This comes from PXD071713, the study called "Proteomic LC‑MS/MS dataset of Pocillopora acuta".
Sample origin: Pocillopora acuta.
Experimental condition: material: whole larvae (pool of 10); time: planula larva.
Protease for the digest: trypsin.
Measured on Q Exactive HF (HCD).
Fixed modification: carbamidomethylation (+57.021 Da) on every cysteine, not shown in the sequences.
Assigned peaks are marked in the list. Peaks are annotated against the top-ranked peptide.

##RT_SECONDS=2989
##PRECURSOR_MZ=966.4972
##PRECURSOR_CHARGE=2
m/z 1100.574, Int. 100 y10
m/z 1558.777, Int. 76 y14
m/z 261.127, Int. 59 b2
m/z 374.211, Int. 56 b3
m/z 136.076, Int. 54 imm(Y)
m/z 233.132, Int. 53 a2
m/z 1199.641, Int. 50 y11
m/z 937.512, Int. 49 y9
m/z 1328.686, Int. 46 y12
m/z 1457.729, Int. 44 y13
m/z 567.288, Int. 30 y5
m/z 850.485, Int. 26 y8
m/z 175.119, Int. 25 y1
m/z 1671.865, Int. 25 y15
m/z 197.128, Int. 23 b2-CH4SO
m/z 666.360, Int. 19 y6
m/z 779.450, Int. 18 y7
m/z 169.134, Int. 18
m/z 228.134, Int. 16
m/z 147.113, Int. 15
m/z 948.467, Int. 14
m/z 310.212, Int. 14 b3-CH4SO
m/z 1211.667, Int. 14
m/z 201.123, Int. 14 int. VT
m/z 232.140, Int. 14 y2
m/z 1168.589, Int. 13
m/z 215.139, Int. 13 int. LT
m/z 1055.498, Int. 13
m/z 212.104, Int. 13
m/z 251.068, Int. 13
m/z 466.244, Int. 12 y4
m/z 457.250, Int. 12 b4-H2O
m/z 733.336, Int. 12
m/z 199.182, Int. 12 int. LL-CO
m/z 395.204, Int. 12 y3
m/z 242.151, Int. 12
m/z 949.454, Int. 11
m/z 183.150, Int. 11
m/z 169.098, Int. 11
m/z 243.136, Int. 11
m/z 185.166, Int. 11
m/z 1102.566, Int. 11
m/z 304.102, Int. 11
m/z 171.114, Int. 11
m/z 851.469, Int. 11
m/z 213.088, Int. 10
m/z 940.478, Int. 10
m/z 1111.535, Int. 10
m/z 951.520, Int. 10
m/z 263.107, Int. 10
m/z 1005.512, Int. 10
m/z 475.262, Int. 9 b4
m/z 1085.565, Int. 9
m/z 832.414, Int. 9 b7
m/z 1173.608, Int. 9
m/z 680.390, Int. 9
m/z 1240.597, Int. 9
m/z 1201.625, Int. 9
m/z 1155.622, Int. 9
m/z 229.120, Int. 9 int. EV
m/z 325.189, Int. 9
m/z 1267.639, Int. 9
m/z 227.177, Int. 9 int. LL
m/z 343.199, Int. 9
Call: M(+15.99)LLTEEVYSALVTAYGR (prob. 0.99)
Mods: oxidation on M1 | Chemical formula: C86H138N20O28S | Calculated monoisotopic mass: 1930.9710 Da | Mass error: +4.6 ppm | Intensity explained: 69% | Cleavages seen: 15 of 16 | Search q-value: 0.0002 | Observed mass: 1930.980 Da